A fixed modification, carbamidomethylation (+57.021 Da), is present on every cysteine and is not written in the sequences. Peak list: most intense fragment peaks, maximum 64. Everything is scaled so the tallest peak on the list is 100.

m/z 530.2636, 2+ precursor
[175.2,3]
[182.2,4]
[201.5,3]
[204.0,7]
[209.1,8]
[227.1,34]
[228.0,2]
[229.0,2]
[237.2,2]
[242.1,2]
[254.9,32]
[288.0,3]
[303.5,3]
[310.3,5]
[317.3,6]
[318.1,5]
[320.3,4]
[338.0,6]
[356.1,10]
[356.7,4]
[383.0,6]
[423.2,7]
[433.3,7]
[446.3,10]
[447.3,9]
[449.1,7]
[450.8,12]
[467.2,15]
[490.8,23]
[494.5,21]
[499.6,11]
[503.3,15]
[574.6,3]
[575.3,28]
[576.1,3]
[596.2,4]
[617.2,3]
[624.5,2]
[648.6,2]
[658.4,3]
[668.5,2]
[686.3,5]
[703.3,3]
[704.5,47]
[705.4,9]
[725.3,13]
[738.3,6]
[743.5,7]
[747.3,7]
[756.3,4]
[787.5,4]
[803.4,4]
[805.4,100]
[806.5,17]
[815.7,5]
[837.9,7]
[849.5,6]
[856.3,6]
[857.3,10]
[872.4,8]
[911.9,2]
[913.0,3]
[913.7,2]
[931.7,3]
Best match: (+26)-DLTEEELGK (confidence 75%)
Observed mass: 1058.513 Da
Fragment assignments:
[175.2,3] (?)
[182.2,4] (?)
[201.5,3] (?)
[204.0,7] (y2+)
[209.1,8] (?)
[227.1,34] (a2+)
[228.0,2] (?)
[229.0,2] (?)
[237.2,2] (b2-H2O+)
[242.1,2] (?)
[254.9,32] (b2+)
[288.0,3] (?)
[303.5,3] (?)
[310.3,5] (?)
[317.3,6] (y3+)
[318.1,5] (?)
[320.3,4] (?)
[338.0,6] (b3-H2O+)
[356.1,10] (b3+)
[356.7,4] (?)
[383.0,6] (?)
[423.2,7] (?)
[433.3,7] (?)
[446.3,10] (y4+)
[447.3,9] (?)
[449.1,7] (?)
[450.8,12] (y8-H2O++)
[467.2,15] (b4-H2O+)
[490.8,23] (?)
[494.5,21] (?)
[499.6,11] (?)
[503.3,15] (?)
[574.6,3] (?)
[575.3,28] (y5+)
[576.1,3] (y5+ iso1)
[596.2,4] (b5-H2O+)
[617.2,3] (?)
[624.5,2] (?)
[648.6,2] (?)
[658.4,3] (?)
[668.5,2] (?)
[686.3,5] (y6-H2O+)
[703.3,3] (?)
[704.5,47] (y6+)
[705.4,9] (y6+ iso1)
[725.3,13] (b6-H2O+)
[738.3,6] (?)
[743.5,7] (b6+)
[747.3,7] (?)
[756.3,4] (?)
[787.5,4] (?)
[803.4,4] (?)
[805.4,100] (y7+)
[806.5,17] (y7+ iso1)
[815.7,5] (?)
[837.9,7] (?)
[849.5,6] (?)
[856.3,6] (b7+)
[857.3,10] (?)
[872.4,8] (?)
[911.9,2] (?)
[913.0,3] (?)
[913.7,2] (?)
[931.7,3] (?)

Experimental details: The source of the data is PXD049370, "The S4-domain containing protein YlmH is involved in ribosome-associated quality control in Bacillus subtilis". Sampled organism(s): Bacillus subtilis subsp. subtilis str. 168. Recorded for this sample: strain: 168; material: cells; medium: LB; extract: anti-FLAG affinity pull-down, in-gel tryptic digest. Protease for the digest: trypsin. Spectra were acquired on Q Exactive Plus. Expect fragment mass errors of up to 0.5 m/z.